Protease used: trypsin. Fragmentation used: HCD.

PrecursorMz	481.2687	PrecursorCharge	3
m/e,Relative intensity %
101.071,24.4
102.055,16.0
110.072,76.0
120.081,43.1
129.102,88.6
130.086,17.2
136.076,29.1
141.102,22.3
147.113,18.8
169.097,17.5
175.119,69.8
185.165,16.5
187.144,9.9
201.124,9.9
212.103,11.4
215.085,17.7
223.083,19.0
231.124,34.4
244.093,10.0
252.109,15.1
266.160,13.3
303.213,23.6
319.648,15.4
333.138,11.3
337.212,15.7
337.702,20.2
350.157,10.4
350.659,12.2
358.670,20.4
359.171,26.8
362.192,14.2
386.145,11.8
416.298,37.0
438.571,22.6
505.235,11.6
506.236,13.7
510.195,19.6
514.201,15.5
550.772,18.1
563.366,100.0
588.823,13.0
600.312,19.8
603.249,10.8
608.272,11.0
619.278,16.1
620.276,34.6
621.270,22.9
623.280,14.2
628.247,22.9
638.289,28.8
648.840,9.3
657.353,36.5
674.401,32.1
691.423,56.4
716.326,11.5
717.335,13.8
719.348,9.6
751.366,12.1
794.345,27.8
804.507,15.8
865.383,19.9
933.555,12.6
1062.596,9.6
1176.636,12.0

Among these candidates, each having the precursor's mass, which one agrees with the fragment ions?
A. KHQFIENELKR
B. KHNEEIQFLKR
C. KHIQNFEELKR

B. How many b and y ions does each candidate match? 7 for A, 15 for B and 8 for C.

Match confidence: confident
Marked peaks: 101.07 = immonium Q; 102.06 = immonium E; 110.07 = immonium H; 120.08 = immonium F; 175.12 = y1; 244.09 = internal NE; 252.11 = internal HN; 266.16 = b2; 303.21 = y2; 319.65 = b5++; 337.70 = y5-NH3++; 362.19 = b3-H2O; 416.30 = y3; 438.57 = y10+++; 505.24 = b8-NH3++; 510.20 = internal HNEE; 563.37 = y4; 588.82 = y9++; 620.28 = b5-H2O; 638.29 = b5; 648.84 = y10-NH3++; 657.35 = y10++; 674.40 = y5-NH3; 691.42 = y5; 751.37 = b6; 804.51 = y6; 933.56 = y7; 1062.60 = y8; 1176.64 = y9